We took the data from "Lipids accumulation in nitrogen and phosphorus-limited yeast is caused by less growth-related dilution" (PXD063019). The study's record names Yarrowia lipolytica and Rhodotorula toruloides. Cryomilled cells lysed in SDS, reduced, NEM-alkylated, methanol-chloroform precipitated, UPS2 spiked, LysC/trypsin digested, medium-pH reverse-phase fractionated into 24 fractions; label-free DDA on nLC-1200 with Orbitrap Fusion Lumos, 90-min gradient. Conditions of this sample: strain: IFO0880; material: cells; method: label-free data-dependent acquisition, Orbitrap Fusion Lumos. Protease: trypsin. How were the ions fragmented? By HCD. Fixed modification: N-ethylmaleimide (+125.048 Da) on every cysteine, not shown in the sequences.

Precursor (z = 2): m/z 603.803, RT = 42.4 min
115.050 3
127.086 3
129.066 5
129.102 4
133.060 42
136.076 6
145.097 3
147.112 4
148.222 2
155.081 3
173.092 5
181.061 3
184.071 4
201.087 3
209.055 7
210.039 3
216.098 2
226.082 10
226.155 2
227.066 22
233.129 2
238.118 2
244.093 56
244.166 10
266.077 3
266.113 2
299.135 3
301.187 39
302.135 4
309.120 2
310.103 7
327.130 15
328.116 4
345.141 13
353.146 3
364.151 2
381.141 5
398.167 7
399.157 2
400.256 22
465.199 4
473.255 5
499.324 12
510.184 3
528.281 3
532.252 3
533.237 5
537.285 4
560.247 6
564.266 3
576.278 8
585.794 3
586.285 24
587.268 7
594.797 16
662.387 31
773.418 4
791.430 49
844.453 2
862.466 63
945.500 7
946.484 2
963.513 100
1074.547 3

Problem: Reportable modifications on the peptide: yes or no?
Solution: Negative.

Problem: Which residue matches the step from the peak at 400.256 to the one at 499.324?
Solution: The gap equals 99.068 and corresponds to valine (V), which has a residue mass of 99.068.

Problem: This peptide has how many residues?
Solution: 11 amino acid residues.

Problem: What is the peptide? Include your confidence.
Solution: DQTAEYVVGPK
Estimated probability: 99%

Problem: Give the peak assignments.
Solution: y9 963.513 | y8 862.466 | b2 244.093 | y7 791.430 | y3 301.187 | y6 662.387 | y4 400.256 | b2-NH3 227.066 | parent-H2O++ 594.797 | b3-H2O 327.130 | b3 345.141 | y5 499.324 | b2-H2O 226.082 | y2 244.166 | b4-H2O 398.167 | y9-H2O 945.500 | imm(Y) 136.076 | y9-H2O++ 473.255 | TA internal 173.092 | y7-H2O 773.418 | b3-NH3 328.116 | TAE internal 302.135 | TAEY internal 465.199 | y1 147.112 | y10-H2O++ 537.285 | y1-H2O 129.102 | GP internal 155.081 | y10-NH3 1074.547 | AE internal 201.087 | GP-CO internal 127.086 | TA-CO internal 145.097 | y9-NH3 946.484 | y8-H2O 844.453 | y2-H2O 226.155 | a2 216.098 | AEY internal 364.151

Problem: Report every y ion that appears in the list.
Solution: y1, y2, y3, y4, y5, y6, y7, y8 and y9.

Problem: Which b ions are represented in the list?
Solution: b2 and b3.

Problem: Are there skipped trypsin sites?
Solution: Zero missed sites.

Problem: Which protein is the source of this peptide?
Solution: ATP citrate synthase (Rt10032_c10g4086, A0A511KI61, Rhodotorula toruloides), residues 259 to 269 (other genes whose proteins hold it: 3).